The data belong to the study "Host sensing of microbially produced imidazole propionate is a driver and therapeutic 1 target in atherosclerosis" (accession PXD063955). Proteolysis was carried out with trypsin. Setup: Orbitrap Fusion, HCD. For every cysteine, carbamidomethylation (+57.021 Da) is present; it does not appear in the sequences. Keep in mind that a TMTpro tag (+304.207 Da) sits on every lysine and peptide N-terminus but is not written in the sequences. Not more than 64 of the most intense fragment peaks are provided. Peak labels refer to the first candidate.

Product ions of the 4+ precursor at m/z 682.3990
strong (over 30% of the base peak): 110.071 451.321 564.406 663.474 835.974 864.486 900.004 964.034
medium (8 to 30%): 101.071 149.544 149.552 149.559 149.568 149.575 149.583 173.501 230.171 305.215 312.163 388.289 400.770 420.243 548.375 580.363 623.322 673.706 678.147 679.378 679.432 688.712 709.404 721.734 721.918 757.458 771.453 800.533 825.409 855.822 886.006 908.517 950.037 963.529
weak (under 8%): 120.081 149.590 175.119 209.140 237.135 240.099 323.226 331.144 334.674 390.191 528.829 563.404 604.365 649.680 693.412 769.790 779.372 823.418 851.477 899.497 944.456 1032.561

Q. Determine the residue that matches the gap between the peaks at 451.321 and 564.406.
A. Taking the difference yields 113.085, in agreement with leucine or isoleucine (L/I), residue mass 113.084.

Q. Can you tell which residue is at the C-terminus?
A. K, that is, lysine.

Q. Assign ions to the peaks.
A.
  451.321 y1 +K
  564.406 y2 +I
  663.474 y3 +V
  800.533 y4 +H
  400.770 y4 2+
  528.829 y7 2+ +GAQ
  886.006 y14 2+
  769.790 y19 3+
  420.243 b1 +D
  604.365 b3 +AL
  693.412 b10 2+
  721.918 b11 2+ +G
  771.453 b12 2+ +V
  835.974 b13 2+ +E
  864.486 b14 2+ +G
  900.004 b15 2+ +A
  964.034 b16 2+ +Q
  1032.561 b17 2+ +H
  688.712 b17 3+
  721.734 b18 3+ +V
  678.147 prec-NH3 4+
  209.140 internal HV-CO
  237.135 internal HV
  101.071 imm. Q
  110.071 imm. H
  305.215 intact tag

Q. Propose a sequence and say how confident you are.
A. DALVRPLTSQGVEGAQHVIK - 99%